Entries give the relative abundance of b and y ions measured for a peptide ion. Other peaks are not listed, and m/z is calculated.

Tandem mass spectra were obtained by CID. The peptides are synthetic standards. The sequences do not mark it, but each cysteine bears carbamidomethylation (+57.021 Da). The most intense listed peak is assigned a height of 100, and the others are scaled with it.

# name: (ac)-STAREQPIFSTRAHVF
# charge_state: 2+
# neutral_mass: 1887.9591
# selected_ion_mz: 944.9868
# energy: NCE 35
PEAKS
302.135;3 b3
402.214;6 y3
458.236;21 b4
473.251;6 y4
536.775;2 b9^2
587.278;21 b5
587.822;6 y10^2
629.352;9 y5
651.851;2 y11^2
708.865;39 b12^2
715.337;38 b6
716.373;10 y12^2
730.399;20 y6
744.384;15 b13^2
794.423;5 y13^2
812.913;84 b14^2
817.432;27 y7
829.942;38 y14^2
862.447;100 b15^2
880.466;26 y15^2
925.474;24 b8
964.500;26 y8
1072.542;24 b9
1077.584;5 y9
1159.574;14 b10
1174.637;86 y10
1260.622;6 b11
1302.695;26 y11
1416.723;4 b12
1431.738;18 y12
1487.760;2 b13

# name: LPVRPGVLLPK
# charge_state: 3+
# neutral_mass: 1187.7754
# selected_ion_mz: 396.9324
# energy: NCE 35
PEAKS
211.144;5 b2
244.166;5 y2
416.774;5 b8^2
440.292;3 y8^2
473.316;6 b9^2
489.827;40 y9^2
521.842;2 b10^2
538.353;100 y10^2
832.540;3 b8

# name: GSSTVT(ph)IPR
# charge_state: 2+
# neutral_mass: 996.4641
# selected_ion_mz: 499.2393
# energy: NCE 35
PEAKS
145.061;1 b2
175.119;15 y1
232.093;2 b3
272.172;100 y2
333.140;7 b4
383.697;12 y6^2
385.256;27 y3
427.213;59 y7^2
432.209;33 b5
470.729;32 y8^2
566.270;48 y4
613.223;4 b6
665.338;25 y5
726.307;10 b7
766.386;15 y6
823.360;3 b8
853.418;6 y7

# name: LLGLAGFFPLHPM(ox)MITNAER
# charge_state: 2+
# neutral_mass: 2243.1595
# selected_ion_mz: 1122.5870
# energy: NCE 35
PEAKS
375.199;2 y3
397.281;2 b4
468.318;2 b5
489.242;2 y4
525.340;2 b6
583.840;1 b11^2
590.289;4 y5
608.284;2 y10^2
632.366;3 b12^2
672.408;9 b7
703.373;9 y6
713.352;8 y12^2
771.404;2 b14^2
786.887;8 y13^2
819.476;16 b8
827.946;3 b15^2
834.414;5 y7
860.421;2 y14^2
878.470;6 b16^2
888.932;11 y15^2
916.529;5 b9
924.450;34 y16^2
935.491;5 b17^2
971.010;4 b18^2
980.992;7 y17^2
981.449;9 y8
1009.503;15 y18^2
1029.613;16 b10
1035.531;10 b19^2
1066.045;14 y19^2
1078.502;100 y9
1166.672;70 b11
1215.561;21 y10
1263.725;7 b12
1328.645;5 y11
1410.760;7 b13
1425.698;91 y12
1541.801;4 b14
1572.766;28 y13
1654.885;2 b15
1719.835;2 y14
1776.856;6 y15
1847.893;4 y16
1869.975;1 b17

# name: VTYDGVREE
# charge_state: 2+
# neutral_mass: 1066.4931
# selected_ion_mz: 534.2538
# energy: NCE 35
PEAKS
201.123;28 b2
277.103;3 y2
364.187;2 b3
396.206;3 b7^2
433.204;39 y3
434.196;48 y7^2
460.727;8 b8^2
479.214;18 b4
484.720;14 y8^2
589.294;38 y5
635.304;10 b6
704.321;30 y6
791.405;11 b7
867.384;100 y7
920.447;7 b8
968.432;9 y8

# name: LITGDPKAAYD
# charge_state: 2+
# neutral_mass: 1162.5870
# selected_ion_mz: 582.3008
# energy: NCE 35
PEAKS
227.175;24 b2
297.108;12 y2
328.223;7 b3
368.145;2 y3
385.245;2 b4
390.182;1 y7^2
434.250;3 b9^2
439.182;2 y4
469.217;14 y9^2
500.271;30 b5
515.782;46 b10^2
525.759;8 y10^2
567.277;13 y5
664.330;39 y6
725.419;3 b7
779.357;8 y7
796.456;4 b8
836.378;17 y8
867.493;21 b9
937.426;100 y9
1030.557;10 b10
1050.510;2 y10

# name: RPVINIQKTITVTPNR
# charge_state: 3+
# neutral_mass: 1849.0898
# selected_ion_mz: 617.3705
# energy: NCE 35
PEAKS
175.119;3 y1
254.161;2 b2
289.162;1 y2
347.224;4 b6^2
353.230;6 b3
386.215;13 y3
400.735;2 y7^2
411.253;3 b7^2
451.259;5 y8^2
466.314;13 b4
475.301;13 b8^2
487.262;36 y4
515.306;13 y9^2
525.825;65 b9^2
579.336;15 y10^2
580.357;26 b5
582.367;36 b10^2
586.331;38 y5
632.890;10 b11^2
635.878;2 y11^2
682.425;14 b12^2
687.378;100 y6
693.441;28 b6
732.948;11 b13^2
749.441;5 y13^2
781.475;6 b14^2
798.975;4 y14^2
800.462;47 y7
821.499;64 b7
838.496;21 b15^2
847.502;15 y15^2
901.510;48 y8
949.594;35 b8
1029.605;9 y9
1050.642;4 b9